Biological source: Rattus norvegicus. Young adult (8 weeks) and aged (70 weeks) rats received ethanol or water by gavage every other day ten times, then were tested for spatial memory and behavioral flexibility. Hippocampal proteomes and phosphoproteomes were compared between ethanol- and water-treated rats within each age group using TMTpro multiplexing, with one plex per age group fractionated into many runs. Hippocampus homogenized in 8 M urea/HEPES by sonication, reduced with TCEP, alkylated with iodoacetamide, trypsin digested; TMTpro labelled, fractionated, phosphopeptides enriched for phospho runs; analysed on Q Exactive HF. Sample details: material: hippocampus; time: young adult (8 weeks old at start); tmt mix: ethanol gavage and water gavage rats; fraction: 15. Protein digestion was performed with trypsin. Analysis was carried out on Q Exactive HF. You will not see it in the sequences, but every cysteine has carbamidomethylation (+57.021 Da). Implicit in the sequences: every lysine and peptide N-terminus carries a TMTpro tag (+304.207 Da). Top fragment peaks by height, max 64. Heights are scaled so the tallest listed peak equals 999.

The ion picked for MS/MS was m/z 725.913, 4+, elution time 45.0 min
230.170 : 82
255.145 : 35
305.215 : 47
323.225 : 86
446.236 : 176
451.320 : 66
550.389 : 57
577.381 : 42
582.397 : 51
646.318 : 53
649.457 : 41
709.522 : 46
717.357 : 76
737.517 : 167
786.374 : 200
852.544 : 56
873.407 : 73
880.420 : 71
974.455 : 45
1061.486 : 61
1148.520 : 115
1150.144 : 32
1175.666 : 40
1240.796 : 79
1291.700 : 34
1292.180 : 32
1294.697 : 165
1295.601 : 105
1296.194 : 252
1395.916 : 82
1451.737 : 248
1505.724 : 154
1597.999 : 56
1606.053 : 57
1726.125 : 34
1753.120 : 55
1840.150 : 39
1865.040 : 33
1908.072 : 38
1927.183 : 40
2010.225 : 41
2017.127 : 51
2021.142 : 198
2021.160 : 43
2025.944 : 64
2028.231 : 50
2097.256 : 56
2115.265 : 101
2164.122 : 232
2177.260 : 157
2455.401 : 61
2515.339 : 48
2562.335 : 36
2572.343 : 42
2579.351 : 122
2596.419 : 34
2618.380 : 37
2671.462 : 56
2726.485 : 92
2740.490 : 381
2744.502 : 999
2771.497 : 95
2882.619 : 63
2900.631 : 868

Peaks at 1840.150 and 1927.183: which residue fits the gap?
The separation is 87.033, consistent with serine (S) at residue mass 87.032.

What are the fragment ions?
ion	m/z
y4	446.236
y7	786.374
y8	873.407
y9	974.455
y10	1061.486
y11	1148.520
y14	1505.724
y17	2164.122
b1	737.517
b4	1395.916
b6	1606.053
b7	1753.120
b8	1840.150
b9	1927.183
b10	2028.231
b11	2115.265
b14	2455.401
y2-NH3	255.145
b10-H2O	2010.225
b11-H2O	2097.256
a1	709.522
parent	2900.631
whole tag	305.215

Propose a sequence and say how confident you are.
  KPEKPLFSSTSPQDSSPR (99%)

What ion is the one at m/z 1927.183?
m/z 1927.183 is b9: the first 9 residues (KPEKPLFSS), charge 1+.

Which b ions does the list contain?
b1, b4, b6, b7, b8, b9, b10, b11 and b14.